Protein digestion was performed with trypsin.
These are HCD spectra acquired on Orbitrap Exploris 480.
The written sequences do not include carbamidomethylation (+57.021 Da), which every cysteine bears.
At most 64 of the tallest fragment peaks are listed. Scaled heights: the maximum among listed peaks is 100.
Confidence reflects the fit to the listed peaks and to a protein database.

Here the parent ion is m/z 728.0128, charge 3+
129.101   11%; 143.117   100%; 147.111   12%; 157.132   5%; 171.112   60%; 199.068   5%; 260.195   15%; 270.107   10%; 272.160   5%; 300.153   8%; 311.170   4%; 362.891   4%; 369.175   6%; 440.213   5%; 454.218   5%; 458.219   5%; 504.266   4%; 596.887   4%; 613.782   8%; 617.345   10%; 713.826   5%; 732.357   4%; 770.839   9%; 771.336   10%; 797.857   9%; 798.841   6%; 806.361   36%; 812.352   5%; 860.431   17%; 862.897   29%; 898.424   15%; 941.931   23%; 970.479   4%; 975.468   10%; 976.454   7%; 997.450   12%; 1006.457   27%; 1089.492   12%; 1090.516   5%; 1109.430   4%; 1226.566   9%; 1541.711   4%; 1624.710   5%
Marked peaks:
147.11,y1
260.20,y2
504.27,y4
617.35,y5
860.43,y8
975.47,y9
1089.49,y10
1226.57,y11
613.78,y11++
713.83,y13++
770.84,y14++
806.36,y15++
862.90,y16++
898.42,y17++
941.93,y18++
1006.46,y19++
171.11,b2
300.15,b3
458.22,b5
129.10,y1-H2O
797.86,y15-NH3++
997.45,y19-H2O++
369.18,b4-H2O
440.21,b5-H2O
143.12,a2
272.16,a3
771.34,y14++ 13C
Likeliest peptide: AVESAIANAEHNDGADIDELK (very strong, 99%)
PTMs: none | Matched intensity: 85% | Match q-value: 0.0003 | Stretches of unproven order: A1-V2, A9-E10, G14-D16, D18-E19